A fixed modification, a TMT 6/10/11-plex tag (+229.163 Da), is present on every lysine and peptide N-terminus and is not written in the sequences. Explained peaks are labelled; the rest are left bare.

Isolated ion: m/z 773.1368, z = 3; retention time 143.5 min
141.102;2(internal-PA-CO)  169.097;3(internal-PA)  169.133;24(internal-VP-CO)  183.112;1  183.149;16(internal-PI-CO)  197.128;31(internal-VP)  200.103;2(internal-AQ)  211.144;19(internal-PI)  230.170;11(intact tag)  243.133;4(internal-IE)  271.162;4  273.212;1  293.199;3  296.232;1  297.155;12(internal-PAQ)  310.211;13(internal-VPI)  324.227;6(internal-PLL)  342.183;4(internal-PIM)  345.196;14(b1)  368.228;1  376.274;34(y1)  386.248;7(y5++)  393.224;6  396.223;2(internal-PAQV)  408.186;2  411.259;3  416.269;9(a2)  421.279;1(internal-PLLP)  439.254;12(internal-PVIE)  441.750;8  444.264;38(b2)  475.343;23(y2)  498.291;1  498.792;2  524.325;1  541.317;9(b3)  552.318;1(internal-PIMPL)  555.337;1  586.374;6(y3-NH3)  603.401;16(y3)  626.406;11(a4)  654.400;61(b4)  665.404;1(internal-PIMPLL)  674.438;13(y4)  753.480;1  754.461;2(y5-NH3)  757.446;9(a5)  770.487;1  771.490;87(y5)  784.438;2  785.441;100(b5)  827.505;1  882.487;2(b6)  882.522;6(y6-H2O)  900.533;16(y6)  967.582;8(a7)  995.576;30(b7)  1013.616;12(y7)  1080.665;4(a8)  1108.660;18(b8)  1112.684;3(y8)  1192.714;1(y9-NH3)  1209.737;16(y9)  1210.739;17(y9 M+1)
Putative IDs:
  DVPIMPLLPVIEPAQVK (prob. 99%)
Mods: only the fixed ones | Precursor mass error: -0.5 ppm | Protein match: BcDNA.GH08312 (Sap-r, Q9Y125) | Position in protein: 369-385

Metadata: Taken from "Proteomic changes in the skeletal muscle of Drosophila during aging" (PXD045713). The biological source of the sample is Drosophila melanogaster. Experimental condition: run type: fraction series; strain: w1118; material: thorax (skeletal muscle), male; mixed conditions: age 1 week and 8 weeks; fraction: 4. Protease for the digest: trypsin. The mass spectrometer used was Orbitrap Fusion, with HCD as the fragmentation method.